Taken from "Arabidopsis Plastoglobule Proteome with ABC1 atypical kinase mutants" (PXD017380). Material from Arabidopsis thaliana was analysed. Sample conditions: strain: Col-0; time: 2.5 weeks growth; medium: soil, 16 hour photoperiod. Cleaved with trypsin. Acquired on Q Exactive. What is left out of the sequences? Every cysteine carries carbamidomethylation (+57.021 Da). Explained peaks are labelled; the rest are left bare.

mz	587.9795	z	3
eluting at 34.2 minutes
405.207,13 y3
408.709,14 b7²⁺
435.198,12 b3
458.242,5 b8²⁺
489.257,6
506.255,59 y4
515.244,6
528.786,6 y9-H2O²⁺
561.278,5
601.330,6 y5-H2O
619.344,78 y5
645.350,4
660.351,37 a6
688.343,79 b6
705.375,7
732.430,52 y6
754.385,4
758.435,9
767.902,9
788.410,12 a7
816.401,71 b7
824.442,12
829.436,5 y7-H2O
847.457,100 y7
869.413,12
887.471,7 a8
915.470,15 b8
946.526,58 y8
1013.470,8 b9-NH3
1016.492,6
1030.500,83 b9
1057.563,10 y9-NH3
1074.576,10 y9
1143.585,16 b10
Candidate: DRYPGVQVDILTTER
P(correct): 0.99
PTMs: none
Chemical formula: C76H124N22O26
Calculated monoisotopic mass: 1760.9057 Da
Cleavages seen: 8 of 14